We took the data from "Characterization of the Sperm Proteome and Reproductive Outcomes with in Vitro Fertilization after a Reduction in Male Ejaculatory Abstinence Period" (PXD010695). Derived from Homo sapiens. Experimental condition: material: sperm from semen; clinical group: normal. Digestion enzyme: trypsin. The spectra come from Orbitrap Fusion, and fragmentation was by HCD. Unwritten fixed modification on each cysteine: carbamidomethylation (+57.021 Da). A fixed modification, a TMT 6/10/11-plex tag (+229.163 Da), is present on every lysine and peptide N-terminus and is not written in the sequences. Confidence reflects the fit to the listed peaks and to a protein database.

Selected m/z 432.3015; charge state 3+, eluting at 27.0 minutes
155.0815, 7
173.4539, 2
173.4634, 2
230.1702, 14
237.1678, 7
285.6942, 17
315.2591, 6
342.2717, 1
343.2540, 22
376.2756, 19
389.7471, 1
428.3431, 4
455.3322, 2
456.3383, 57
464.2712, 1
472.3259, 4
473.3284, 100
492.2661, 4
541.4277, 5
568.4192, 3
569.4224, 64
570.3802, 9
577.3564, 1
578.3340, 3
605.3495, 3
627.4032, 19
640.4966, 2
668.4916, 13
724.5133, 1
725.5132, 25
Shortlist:
#1 IIIVGPPK (0.99)
Formula: C57[13C]8H113N11[15N]2O13
Calculated mass: 1293.8790 Da
Mass error: +2.8 ppm
Explained intensity: 93%
Bonds covered: 7 of 7
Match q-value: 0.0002
Protein: Adenylate kinase 9 (AK9, Q5TCS8)
Protein positions: 1414-1421
Taxon: Homo sapiens
Precursor neutral mass: 1293.883 Da
Order not fixed by the main ion series: none
What each peak is: {"155.08": "internal GP", "230.17": "whole tag", "237.17": "y2²⁺", "285.69": "y3²⁺", "315.26": "a1", "343.25": "b1", "376.28": "y1", "428.34": "a2", "456.34": "b2", "473.33": "y2", "541.43": "a3", "569.42": "b3", "570.38": "y3", "627.40": "y4", "640.50": "a4", "668.49": "b4", "725.51": "b5"}